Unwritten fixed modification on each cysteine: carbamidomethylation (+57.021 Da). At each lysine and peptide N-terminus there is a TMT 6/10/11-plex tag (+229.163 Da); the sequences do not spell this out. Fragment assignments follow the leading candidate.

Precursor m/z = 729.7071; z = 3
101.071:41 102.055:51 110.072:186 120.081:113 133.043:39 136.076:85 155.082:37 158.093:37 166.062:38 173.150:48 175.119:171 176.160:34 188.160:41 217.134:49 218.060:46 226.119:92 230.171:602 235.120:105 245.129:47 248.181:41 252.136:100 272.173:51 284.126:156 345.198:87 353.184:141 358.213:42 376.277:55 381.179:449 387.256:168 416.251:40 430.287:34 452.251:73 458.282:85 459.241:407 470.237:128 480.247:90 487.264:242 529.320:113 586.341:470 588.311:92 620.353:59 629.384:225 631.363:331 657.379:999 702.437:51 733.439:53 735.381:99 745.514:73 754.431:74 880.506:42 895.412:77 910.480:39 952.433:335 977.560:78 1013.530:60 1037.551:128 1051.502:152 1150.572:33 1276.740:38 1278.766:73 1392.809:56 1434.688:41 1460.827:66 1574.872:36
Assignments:
y1: 175.119
y4: 487.264
y5: 588.311
y6: 735.381
y7: 895.412
y8: 952.433
y9: 1051.502
y10: 1150.572
b1: 345.198
b2: 458.282
b3: 529.320
b4: 586.341
b5: 657.379
b6: 754.431
b9: 1037.551
y1-NH3: 158.093
y4-NH3: 470.237
a2: 430.287
a5: 629.384
PG internal: 155.082
GC internal: 218.060
PQ internal: 226.119
PPG internal: 252.136
PGE internal: 284.126
PPGE internal: 381.179
PPGEV internal: 480.247
imm Q: 101.071
imm E: 102.055
imm F: 120.081
imm C(cam): 133.043
intact tag: 230.171
Top candidate: DLAGAPPGEVVGCFTPQSR
Match probability: 99%
PTMs: only the fixed ones
Molecular formula: C92[13C]4H152N25[15N]O30S
Theoretical neutral mass: 2186.0993 Da
Mass error: +0.1 ppm
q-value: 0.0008
From protein: Plakophilin-3 (PKP3, Q9Y446)

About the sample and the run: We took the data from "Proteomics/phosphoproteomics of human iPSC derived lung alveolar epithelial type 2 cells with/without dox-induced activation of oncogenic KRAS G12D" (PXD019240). The sample analysed here came from Homo sapiens. Sample details: strain: iPSC line with NKX2-1 GFP and SFTPC tdTomato reporters; material: iPSC-derived alveolar epithelial type 2 cells; genotype: doxycycline-inducible KRAS G12D in AAVS1; extract: whole proteome; tmt mix: doxycycline vs vehicle. Proteins were subjected to digestion with trypsin. Instrument = Q Exactive HF-X. Fragment m/z values are singly charged equivalents where a charge could be assigned, and as recorded otherwise.